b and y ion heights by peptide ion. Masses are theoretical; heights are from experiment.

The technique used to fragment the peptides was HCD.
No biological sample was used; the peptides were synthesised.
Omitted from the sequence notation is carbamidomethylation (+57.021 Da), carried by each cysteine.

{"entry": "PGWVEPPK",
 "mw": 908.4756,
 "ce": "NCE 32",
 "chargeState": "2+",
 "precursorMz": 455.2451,
 "peak_list": {"341.218": [100, "y_3"], "812.430": [39, "y_7"], "244.166": [30, "y_2"], "341.161": [22, "b_3"], "155.081": [21, "b_2"], "147.113": [17, "y_1"], "755.409": [16, "y_6"], "666.325": [9, "b_6"], "470.261": [8, "y_4"], "440.229": [8, "b_4"]}}

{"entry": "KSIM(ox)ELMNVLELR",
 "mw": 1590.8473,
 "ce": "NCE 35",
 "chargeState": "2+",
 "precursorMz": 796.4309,
 "peak_list": {"874.482": [100, "y_7"], "288.203": [97, "y_2"], "1116.608": [96, "y_9"], "987.566": [88, "y_8"], "175.119": [85, "y_1"], "743.441": [67, "y_6"], "530.330": [36, "y_4"], "417.246": [30, "y_3"], "1263.644": [27, "y_10"], "329.218": [23, "b_3"], "629.398": [22, "y_5"], "216.134": [21, "b_2"], "718.380": [10, "b_6"], "605.296": [9, "b_5"], "849.421": [9, "b_7"], "1062.532": [7, "b_9"], "1463.760": [6, "y_12"], "963.464": [5, "b_8"]}}

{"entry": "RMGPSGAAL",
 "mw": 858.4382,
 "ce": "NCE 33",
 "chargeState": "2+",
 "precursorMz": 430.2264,
 "peak_list": {"657.314": [100, "b_7"], "132.102": [79, "y_1"], "728.351": [73, "b_8"], "586.277": [61, "b_6"], "203.139": [34, "y_2"], "329.160": [9, "b_7++"], "529.255": [5, "b_5"], "345.170": [2, "b_3"], "288.149": [2, "b_2"]}}

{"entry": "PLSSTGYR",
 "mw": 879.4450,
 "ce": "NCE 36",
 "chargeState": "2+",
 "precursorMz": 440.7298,
 "peak_list": {"670.315": [100, "y_6"], "783.400": [47, "y_7"], "583.283": [15, "y_5"], "175.119": [14, "y_1"], "211.144": [12, "b_2"], "496.251": [5, "y_4"], "395.204": [4, "y_3"], "298.176": [2, "b_3"], "338.182": [1, "y_2"]}}

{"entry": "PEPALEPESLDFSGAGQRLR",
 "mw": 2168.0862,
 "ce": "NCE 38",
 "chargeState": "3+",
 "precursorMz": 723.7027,
 "peak_list": {"766.894": [100, "y_14++"], "496.275": [48, "y_9++"], "227.103": [36, "b_2"], "972.003": [21, "y_18++"], "653.847": [20, "y_12++"], "831.416": [16, "y_15++"], "175.119": [16, "y_1"], "887.958": [16, "y_16++"], "923.476": [14, "y_17++"], "991.543": [12, "y_9"], "718.368": [7, "y_13++"], "553.789": [5, "y_10++"], "288.203": [4, "y_2"], "1532.782": [4, "y_14"], "395.193": [3, "b_4"], "844.475": [3, "y_8"], "757.443": [3, "y_7"], "610.331": [3, "y_11++"], "324.155": [3, "b_3"], "508.277": [2, "b_5"], "1106.570": [2, "y_10"], "422.741": [2, "y_8++"], "637.319": [2, "b_6"], "1306.686": [2, "y_12"], "629.384": [1, "y_5"], "379.225": [1, "y_7++"], "700.421": [1, "y_6"]}}

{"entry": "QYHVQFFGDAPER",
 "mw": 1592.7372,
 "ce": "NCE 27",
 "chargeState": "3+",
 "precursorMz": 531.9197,
 "peak_list": {"644.300": [100, "y_6"], "472.251": [44, "y_4"], "401.214": [40, "y_3"], "803.383": [31, "b_6"], "587.278": [23, "y_5"], "791.368": [21, "y_7"], "656.315": [20, "b_5"], "328.661": [10, "b_5++"], "402.195": [10, "b_6++"], "396.188": [9, "y_7++"], "201.111": [8, "y_3++"], "528.257": [8, "b_4"], "938.437": [7, "y_8"], "175.119": [5, "y_1"], "429.188": [5, "b_3"], "561.754": [5, "b_9++"], "236.629": [4, "y_4++"], "475.730": [3, "b_7++"], "950.452": [3, "b_7"], "304.162": [2, "y_2"], "651.815": [2, "y_11++"], "1122.500": [2, "b_9"], "469.722": [1, "y_8++"], "504.240": [1, "b_8++"], "733.347": [1, "y_12++"], "294.143": [1, "y_5++"], "322.654": [1, "y_6++"], "1007.473": [1, "b_8"], "264.632": [1, "b_4++"], "1066.495": [1, "y_9"], "1193.537": [1, "b_10"], "583.285": [1, "y_10++"], "597.272": [1, "b_10++"], "292.129": [1, "b_2"], "533.751": [1, "y_9++"], "1165.564": [1, "y_10"]}}

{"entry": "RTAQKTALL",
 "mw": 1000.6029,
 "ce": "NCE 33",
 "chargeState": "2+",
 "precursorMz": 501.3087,
 "peak_list": {"585.347": [100, "b_5"], "379.219": [99, "b_7++"], "457.252": [83, "b_4"], "757.432": [78, "b_7"], "435.761": [62, "b_8++"], "245.186": [58, "y_2"], "686.394": [40, "b_6"], "343.701": [39, "b_6++"], "329.193": [17, "b_3"], "132.102": [17, "y_1"], "870.516": [13, "b_8"], "293.177": [6, "b_5++"], "545.366": [4, "y_5"], "258.156": [3, "b_2"]}}

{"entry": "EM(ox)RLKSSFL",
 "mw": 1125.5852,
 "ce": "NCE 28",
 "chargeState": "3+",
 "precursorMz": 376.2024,
 "peak_list": {"132.102": [100, "y_1"], "674.365": [15, "b_5"], "546.270": [13, "b_4"], "347.710": [11, "y_6++"], "499.279": [9, "y_8++"], "424.718": [8, "b_7++"], "433.186": [7, "b_3"], "381.202": [5, "b_6++"], "761.397": [5, "b_6"], "498.253": [5, "b_8++"], "848.429": [3, "b_7"], "279.170": [3, "y_2"], "217.097": [2, "b_3++"], "337.686": [1, "b_5++"], "277.085": [1, "b_2"]}}